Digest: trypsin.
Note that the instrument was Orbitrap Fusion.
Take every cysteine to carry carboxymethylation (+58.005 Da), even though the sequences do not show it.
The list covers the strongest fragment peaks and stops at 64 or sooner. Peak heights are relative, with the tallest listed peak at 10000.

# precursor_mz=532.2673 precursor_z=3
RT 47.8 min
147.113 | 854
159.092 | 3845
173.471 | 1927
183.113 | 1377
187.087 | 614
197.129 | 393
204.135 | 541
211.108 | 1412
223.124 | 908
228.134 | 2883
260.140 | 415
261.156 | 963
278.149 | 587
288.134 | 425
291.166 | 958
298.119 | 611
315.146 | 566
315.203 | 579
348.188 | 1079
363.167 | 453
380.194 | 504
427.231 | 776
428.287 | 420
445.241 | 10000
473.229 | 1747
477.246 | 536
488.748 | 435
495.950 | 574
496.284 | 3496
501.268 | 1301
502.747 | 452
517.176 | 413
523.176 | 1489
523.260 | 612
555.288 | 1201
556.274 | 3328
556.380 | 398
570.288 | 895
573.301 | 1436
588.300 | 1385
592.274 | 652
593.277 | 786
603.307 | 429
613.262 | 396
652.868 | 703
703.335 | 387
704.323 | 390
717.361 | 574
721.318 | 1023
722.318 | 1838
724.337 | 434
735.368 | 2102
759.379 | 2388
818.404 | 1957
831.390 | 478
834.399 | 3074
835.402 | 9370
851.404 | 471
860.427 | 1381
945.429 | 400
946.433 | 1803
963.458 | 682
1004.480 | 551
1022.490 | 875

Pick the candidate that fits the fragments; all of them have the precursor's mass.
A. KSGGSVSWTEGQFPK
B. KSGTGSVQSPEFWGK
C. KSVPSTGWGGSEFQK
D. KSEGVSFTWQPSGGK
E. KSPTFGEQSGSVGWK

KSEGVSFTWQPSGGK, choice D.

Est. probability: 99%
Annotation:
147.113,y1
204.135,y2
261.156,y3
348.188,y4
445.241,y5
223.124,y5(2+)
573.301,y6
759.379,y7
380.194,y7(2+)
860.427,y8
501.268,b5
588.300,b6
735.368,b7
1022.490,b9
427.231,y5-H2O
555.288,y6-H2O
556.274,y6-NH3
278.149,y6-H2O(2+)
570.288,b6-H2O
717.361,b7-H2O
818.404,b8-H2O
1004.480,b9-H2O
502.747,b9-H2O(2+)
260.140,internal-TW-CO
288.134,internal-TW
315.146,internal-WQ
159.092,immonium W
Looks chimeric with: VQLEDWSGK (2+), giving b2 228.134, y3 291.166, y4 477.246, y5 592.274, y6 721.318, y7 834.399